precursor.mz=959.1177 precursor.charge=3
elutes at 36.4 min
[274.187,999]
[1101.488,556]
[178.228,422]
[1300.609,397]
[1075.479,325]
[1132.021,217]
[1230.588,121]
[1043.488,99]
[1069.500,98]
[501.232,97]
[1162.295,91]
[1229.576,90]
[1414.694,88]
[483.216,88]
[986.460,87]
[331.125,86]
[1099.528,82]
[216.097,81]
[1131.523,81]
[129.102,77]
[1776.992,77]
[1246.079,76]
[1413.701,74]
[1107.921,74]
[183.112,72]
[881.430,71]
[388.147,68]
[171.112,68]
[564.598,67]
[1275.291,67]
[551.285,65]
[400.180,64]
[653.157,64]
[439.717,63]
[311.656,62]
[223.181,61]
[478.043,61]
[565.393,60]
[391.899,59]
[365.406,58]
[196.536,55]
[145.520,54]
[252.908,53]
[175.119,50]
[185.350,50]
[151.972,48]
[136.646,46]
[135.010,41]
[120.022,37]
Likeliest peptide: LGSQDLLNWC(cam)M(ox)QIAKGM(diox)SYLEDVR
Est. probability: 0.30
Other contenders: LGSQDLLNW(ox)C(cam)MQIAKGM(diox)SYLEDVR 0.10
The site of the modification is ambiguous.
Explained peaks (best match): 274.19 y2; 1101.49 y9; 1300.61 y11; 1230.59 y10 13C; 501.23 b5; 1229.58 y10; 1414.69 y12 13C; 483.22 b5-H2O; 331.13 SQD internal; 216.10 SQ internal; 1131.52 y18(2+); 1413.70 y12; 881.43 y7; 388.15 GSQD internal; 171.11 b2; 175.12 y1

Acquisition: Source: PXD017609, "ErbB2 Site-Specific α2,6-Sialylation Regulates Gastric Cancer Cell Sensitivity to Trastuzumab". Sample organism: Homo sapiens. Enzyme used for proteolysis: trypsin. Spectra were recorded on Orbitrap Fusion using HCD fragmentation.